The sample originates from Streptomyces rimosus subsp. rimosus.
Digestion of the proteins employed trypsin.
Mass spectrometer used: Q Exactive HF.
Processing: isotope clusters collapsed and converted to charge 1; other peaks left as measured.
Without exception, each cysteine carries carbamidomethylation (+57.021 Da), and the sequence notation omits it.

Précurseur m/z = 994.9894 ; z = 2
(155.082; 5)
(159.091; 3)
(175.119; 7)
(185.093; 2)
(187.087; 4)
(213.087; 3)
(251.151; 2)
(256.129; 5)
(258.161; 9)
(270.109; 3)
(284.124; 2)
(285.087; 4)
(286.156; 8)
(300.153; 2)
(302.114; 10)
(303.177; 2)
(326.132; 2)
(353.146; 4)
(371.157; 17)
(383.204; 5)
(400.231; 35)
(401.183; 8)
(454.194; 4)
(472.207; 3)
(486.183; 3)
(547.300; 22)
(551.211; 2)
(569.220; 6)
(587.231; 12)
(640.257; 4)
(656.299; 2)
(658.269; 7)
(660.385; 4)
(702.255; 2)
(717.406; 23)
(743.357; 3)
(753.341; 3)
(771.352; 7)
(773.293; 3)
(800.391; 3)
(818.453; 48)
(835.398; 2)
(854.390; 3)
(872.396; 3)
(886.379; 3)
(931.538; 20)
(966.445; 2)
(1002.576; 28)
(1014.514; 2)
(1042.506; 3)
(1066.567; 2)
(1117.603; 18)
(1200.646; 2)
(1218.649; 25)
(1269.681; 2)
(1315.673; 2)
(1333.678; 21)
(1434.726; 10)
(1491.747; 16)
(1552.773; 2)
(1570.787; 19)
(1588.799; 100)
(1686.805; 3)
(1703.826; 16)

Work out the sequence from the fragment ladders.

Precursor (2+) at m/z 994.9894: neutral mass 1987.964 Da.

y series | from C-terminus | start H2O + H+ (19.018):
y1 175.119: +156.101 = R
y? 303.177: +128.058 = a gap (could be Q, or A + G, in either order)
y? 400.231: +97.054 = P
y? 547.300: +147.069 = F
y? 660.385: +113.085 = L/I
y? 717.406: +57.021 = G
y? 818.453: +101.047 = T
y? 931.538: +113.085 = L/I
y? 1002.576: +71.038 = A
y? 1117.603: +115.027 = D
y? 1218.649: +101.046 = T
y? 1333.678: +115.029 = D
y? 1434.726: +101.048 = T
y? 1491.747: +57.021 = G
y? 1588.799: +97.052 = P
y? 1703.826: +115.027 = D
Mass difference, last y ion to MH+: 285.15 = a gap (could be E + R, or V + W, in either order)

Reading from the N-terminal end, the b series starts at a proton (1.007):
b2 286.156: +285.149 = a gap (could be E + R, or V + W, in either order)
b3 401.183: +115.027 = D
b? 1686.805: +1285.622 = a gap that this step does not resolve
Last b ion to MH+ minus water: 284.16 = a gap (could be Q + R, in either order)

The steps fix [285.149]DPGTDTDALTGLFP[128.058]R, where a mass stands for residues that they leave open. L is written for L/I.

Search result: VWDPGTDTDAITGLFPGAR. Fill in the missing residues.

285.149 Da is VW, whose residues add up to 285.148.
128.058 Da is GA, whose residues add up to 128.059.
Total: 1987.964 Da calculated, 1987.964 Da from the precursor.

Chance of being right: 0.99
Explained peaks:
m/z 1588.799: y16
m/z 818.453: y8
m/z 400.231: y4
m/z 1002.576: y10
m/z 1218.649: y12
m/z 717.406: y7
m/z 547.300: y5
m/z 1333.678: y13
m/z 931.538: y9
m/z 1570.787: y16-H2O
m/z 1117.603: y11
m/z 371.157: DPGT internal
m/z 1491.747: y15
m/z 1703.826: y17
m/z 587.231: PGTDTD internal
m/z 1434.726: y14
m/z 302.114: WD internal
m/z 258.161: a2
m/z 286.156: b2
m/z 401.183: b3
m/z 175.119: y1
m/z 383.204: y4-NH3
m/z 256.129: PGT internal
m/z 155.082: PG internal
m/z 660.385: y6
m/z 159.091: imm W
m/z 472.207: PGTDT internal
m/z 213.087: DP internal
m/z 1686.805: b16
m/z 270.109: DPG internal
m/z 1200.646: y12-H2O
m/z 185.093: DP-CO internal
m/z 303.177: y3
m/z 1315.673: y13-H2O